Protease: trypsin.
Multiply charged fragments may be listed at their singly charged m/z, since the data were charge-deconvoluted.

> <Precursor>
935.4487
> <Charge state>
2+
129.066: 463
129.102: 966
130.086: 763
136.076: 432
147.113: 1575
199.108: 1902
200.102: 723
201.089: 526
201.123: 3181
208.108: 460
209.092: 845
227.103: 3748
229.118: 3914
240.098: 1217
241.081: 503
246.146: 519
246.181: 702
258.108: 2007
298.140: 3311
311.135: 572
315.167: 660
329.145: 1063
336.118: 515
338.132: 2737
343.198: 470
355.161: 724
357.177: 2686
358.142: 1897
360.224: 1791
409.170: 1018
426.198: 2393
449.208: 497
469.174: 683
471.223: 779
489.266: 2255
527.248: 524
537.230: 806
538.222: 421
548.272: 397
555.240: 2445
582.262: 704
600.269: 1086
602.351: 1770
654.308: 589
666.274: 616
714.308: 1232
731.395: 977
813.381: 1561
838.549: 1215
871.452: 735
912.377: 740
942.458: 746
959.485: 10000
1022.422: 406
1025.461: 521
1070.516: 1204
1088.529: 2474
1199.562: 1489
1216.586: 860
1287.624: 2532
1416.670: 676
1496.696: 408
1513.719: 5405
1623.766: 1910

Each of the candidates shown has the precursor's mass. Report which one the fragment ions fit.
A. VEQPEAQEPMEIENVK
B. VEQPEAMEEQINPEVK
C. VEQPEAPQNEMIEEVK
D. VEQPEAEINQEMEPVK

Option A, VEQPEAQEPMEIENVK.

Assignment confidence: 99%
Labelled peaks:
147.113 y1
246.181 y2
360.224 y3
489.266 y4
602.351 y5
731.395 y6
959.485 y8
1088.529 y9
1216.586 y10
1287.624 y11
1416.670 y12
1513.719 y13
229.118 b2
357.177 b3
654.308 b6
129.102 y1-H2O
130.086 y1-NH3
343.198 y3-NH3
942.458 y8-NH3
1070.516 y9-H2O
1199.562 y10-NH3
1496.696 y13-NH3
1623.766 y14-H2O
201.123 a2
199.108 internal PE-CO
200.102 internal AQ
201.089 internal EA
209.092 internal PE-H2O
227.103 internal PE
240.098 internal EQ-H2O
258.108 internal EQ
298.140 internal PEA
311.135 internal EAQ-H2O
329.145 internal EAQ
355.161 internal EQP
358.142 internal EPM
426.198 internal QPEA
555.240 internal PEAQE
600.269 internal PMEIE
714.308 internal PMEIEN